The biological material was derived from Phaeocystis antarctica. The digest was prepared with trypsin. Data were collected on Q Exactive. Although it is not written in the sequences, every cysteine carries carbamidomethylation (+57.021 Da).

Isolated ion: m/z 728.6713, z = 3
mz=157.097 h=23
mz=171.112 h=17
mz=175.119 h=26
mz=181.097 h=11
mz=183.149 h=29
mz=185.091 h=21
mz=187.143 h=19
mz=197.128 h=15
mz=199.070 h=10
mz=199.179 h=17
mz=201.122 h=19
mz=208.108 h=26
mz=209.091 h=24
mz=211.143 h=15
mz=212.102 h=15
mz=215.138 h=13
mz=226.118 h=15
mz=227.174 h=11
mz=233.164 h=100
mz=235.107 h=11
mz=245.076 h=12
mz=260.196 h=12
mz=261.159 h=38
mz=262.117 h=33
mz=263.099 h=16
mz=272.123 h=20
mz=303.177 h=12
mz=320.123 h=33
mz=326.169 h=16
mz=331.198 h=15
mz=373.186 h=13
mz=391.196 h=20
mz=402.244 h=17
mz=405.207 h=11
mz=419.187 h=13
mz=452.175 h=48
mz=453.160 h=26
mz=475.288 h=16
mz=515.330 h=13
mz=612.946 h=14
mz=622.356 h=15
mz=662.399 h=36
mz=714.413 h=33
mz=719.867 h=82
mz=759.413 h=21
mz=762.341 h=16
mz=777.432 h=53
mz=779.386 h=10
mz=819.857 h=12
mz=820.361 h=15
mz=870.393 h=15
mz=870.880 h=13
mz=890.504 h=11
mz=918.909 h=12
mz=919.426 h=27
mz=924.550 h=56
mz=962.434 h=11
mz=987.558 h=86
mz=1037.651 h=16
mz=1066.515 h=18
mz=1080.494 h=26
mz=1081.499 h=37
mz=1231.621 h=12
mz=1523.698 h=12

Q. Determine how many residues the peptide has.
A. Residue count: 19.

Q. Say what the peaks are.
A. y(2) +IK 260.196, y(4) +SQ 475.288, y(5) +F 622.356, y(6) +H 759.413, y(8) +FC 1066.515, y(13) 1523.698, y(13)^2+ 762.341, y(14)^2+ +D 819.857, y(15)^2+ +T 870.393, y(16)^2+ +P 918.909, y(16)^3+ 612.946, y(17)^2+ +S 962.434, b(2) +FI 261.159, a(2) 233.164, y(14)^2+ iso1 820.361

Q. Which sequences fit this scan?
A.
1) FISPTDGGDDLFCHFSQIK | 99%